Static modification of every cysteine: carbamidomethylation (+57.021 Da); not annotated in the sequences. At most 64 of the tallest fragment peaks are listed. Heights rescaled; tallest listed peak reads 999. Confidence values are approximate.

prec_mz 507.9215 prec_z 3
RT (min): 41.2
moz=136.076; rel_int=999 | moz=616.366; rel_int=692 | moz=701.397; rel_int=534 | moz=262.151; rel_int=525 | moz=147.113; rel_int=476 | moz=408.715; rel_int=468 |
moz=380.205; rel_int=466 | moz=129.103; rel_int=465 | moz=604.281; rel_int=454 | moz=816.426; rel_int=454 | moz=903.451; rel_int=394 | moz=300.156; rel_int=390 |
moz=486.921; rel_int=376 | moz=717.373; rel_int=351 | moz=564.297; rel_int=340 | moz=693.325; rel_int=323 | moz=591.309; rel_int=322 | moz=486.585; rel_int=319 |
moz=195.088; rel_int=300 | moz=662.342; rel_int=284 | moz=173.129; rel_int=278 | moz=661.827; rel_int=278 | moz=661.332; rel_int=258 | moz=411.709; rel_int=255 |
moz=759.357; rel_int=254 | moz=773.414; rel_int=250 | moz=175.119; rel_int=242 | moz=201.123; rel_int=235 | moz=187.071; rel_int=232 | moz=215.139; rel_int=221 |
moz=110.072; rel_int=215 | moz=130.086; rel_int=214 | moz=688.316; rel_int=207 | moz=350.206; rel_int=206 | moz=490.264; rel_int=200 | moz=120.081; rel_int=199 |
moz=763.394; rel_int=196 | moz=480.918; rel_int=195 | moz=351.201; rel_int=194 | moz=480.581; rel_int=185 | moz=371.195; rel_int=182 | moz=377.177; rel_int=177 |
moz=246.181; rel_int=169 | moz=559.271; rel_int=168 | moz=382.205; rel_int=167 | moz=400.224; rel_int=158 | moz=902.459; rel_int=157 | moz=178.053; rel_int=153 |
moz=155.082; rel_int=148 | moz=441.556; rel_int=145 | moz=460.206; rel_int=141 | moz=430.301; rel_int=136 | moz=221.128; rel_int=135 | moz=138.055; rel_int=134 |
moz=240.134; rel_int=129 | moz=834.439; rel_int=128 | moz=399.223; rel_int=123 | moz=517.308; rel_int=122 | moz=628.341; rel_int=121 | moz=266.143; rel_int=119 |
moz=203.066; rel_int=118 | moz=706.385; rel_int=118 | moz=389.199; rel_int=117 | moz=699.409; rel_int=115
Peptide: SDKEVEAM[Oxidation]GELAVK
ID confidence: 0.99
Alternatives: none
Molecular formula: C63H108N16O25S
Calculated monoisotopic mass: 1520.7392 Da
Error: +2.3 ppm
Share of listed intensity explained: 35%
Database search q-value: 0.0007
Observed mass: 1520.743 Da
Residues the ladder does not order: S1-D2, K3-E4, G9-E10, L11-A12
Peak identities:
| m/z | ion |
|---|---|
| 616.366 | y6 |
| 147.113 | y1 |
| 408.715 | y8-H2O++ |
| 129.103 | y1-H2O |
| 816.426 | y8-H2O |
| 300.156 | VEA internal |
| 486.921 | parent-CH4SO+++ isotope |
| 486.585 | parent-CH4SO+++ |
| 759.357 | b7 |
| 130.086 | y1-NH3 |
| 688.316 | b6 |
| 350.206 | y7-CH4SO++ |
| 371.195 | GELA internal |
| 246.181 | y2 |
| 559.271 | b5 |
| 382.205 | y7++ |
| 460.206 | b4 |
| 430.301 | y4 |
| 834.439 | y8 |
| 203.066 | b2 |
| 699.409 | y7-CH4SO |

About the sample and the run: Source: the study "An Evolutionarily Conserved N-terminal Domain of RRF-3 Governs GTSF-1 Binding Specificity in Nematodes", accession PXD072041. The study's record names Caenorhabditis briggsae and Pristionchus pacificus. Sample details: material: whole animals (gravid adults); genotype: wild type; treatment: IgG control (rabbit IgG); time: adult; extract: immunoprecipitation. Digestion enzyme: trypsin. MS instrument: Q Exactive Plus | fragmentation: HCD.